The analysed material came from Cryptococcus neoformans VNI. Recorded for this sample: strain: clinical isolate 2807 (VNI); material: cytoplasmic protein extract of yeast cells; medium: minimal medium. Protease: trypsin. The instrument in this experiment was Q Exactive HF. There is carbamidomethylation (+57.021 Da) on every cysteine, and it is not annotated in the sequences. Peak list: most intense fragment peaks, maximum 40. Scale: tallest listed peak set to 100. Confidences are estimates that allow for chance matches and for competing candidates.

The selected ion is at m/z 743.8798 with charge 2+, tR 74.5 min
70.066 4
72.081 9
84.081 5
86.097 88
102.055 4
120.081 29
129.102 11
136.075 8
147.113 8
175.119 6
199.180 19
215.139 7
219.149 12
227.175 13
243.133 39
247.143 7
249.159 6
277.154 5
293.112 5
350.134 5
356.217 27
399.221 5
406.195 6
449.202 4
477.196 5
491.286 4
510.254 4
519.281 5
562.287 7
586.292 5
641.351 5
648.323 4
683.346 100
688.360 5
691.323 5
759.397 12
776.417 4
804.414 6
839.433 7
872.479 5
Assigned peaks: 70.066: immonium P; 72.081: immonium V; 86.097: immonium L/I; 102.055: immonium E; 136.075: immonium Y; 175.119: y(1); 215.139: a(2); 243.133: b(2); 249.159: internal-LY-CO; 277.154: internal-LY; 293.112: internal-YE; 350.134: internal-YEG; 356.217: b(3); 406.195: internal-ELY; 449.202: internal-YEGV; 491.286: a(4); 519.281: b(4); 586.292: y(5); 648.323: b(5); 683.346: y(6); 776.417: a(7); 804.414: b(7); 839.433: y(8)
Candidate: LELYEGVPPAQDR
Confidence in the match: 99%
Modified residues: none
Chemical formula: C66H103N17O22
Backbone bonds with an ion: 7 of 12
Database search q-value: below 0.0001